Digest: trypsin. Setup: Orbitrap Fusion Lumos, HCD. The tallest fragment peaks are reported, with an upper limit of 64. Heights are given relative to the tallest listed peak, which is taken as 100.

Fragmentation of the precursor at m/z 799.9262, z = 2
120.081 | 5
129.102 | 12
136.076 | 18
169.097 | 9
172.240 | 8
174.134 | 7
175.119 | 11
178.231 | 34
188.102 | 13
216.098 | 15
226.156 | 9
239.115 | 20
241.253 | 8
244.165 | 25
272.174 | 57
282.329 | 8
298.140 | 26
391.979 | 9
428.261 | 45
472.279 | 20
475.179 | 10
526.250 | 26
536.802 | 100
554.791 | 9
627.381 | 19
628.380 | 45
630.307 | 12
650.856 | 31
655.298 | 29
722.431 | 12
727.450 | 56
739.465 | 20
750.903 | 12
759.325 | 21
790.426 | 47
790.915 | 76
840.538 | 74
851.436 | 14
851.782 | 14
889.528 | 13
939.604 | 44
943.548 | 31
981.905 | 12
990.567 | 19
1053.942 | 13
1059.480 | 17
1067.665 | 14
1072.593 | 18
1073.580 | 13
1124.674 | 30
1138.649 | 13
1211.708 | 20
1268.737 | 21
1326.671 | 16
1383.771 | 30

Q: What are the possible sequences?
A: NTDGSGQVIVSIGVPR
Estimated confidence: 0.90

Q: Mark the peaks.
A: 175.119 y1 | 188.102 a2 | 216.098 b2 | 272.174 y2 | 428.261 y4 | 475.179 b5 | 628.380 y6 | 727.450 y7 | 759.325 b8 | 790.915 p-H2O++ | 840.538 y8 | 939.604 y9 | 1067.665 y10 | 1124.674 y11 | 1211.708 y12 | 1268.737 y13 | 1383.771 y14

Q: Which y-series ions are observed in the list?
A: y1, y2, y4, y6, y7, y8, y9, y10, y11, y12, y13 and y14.

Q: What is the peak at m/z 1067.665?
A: That peak, m/z 1067.665, is y10: the last 10 residues (QVIVSIGVPR), charge 1+.

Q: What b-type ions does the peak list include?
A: b2, b5 and b8.

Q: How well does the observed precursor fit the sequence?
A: Calculated m/z: 799.9285; error: -2.8 ppm.